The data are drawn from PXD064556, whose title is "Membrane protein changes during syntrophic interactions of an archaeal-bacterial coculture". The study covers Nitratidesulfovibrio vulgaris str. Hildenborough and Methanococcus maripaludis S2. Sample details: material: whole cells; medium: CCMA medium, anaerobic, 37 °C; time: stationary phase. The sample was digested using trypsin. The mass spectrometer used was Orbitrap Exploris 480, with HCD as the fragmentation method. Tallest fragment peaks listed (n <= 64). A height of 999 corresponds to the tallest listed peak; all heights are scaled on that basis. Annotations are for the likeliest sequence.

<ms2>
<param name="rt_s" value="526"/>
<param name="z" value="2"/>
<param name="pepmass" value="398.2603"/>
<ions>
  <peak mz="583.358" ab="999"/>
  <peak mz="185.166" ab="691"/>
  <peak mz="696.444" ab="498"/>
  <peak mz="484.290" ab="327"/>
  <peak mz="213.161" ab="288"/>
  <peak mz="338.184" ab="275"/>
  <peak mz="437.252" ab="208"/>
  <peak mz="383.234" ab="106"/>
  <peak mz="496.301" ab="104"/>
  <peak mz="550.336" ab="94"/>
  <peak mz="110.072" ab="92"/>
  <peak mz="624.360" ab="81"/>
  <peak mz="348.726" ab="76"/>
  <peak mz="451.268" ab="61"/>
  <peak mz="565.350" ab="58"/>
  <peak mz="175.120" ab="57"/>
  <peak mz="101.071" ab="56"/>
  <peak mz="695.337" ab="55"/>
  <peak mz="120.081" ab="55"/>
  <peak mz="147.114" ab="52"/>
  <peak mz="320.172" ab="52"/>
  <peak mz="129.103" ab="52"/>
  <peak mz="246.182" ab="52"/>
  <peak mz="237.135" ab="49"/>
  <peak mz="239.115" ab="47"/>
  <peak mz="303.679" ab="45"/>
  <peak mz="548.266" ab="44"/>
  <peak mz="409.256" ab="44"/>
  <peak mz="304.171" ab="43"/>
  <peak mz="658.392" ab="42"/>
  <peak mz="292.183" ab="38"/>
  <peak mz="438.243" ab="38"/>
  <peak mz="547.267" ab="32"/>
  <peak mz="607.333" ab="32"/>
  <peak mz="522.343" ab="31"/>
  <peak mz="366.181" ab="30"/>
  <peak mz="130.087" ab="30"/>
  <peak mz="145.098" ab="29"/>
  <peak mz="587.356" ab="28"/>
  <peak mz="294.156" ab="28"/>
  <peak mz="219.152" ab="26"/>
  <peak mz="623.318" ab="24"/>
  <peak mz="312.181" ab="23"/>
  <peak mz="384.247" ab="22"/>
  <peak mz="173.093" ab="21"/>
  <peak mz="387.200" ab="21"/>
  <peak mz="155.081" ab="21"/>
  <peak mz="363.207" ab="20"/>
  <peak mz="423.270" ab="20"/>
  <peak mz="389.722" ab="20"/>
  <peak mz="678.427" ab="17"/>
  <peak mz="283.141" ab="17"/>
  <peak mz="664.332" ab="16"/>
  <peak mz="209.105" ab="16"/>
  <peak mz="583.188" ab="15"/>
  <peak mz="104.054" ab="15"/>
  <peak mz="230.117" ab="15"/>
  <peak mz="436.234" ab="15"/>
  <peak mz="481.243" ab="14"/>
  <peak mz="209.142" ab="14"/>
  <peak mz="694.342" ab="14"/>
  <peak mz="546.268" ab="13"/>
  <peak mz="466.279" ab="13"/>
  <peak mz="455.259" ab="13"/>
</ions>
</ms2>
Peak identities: 583.358: y5, 185.166: a2, 696.444: y6, 484.290: y4, 213.161: b2, 338.184: int. VTH, 437.252: int. VTHV, 550.336: b5, 110.072: immonium H, 348.726: y6++, 451.268: int. LVTH, 565.350: y5-H2O, 147.114: y1, 320.172: int. VTH-H2O, 129.103: y1-H2O, 246.182: y2, 237.135: int. HV, 239.115: int. TH, 292.183: y5++, 522.343: a5, 130.087: y1-NH3, 678.427: y6-H2O, 209.142: int. HV-CO, 466.279: y4-H2O
Leading candidate: VLVTHVK
Match confidence: uncertain
Close rivals: VIVTHVK (uncertain)
Observed mass: 794.506 Da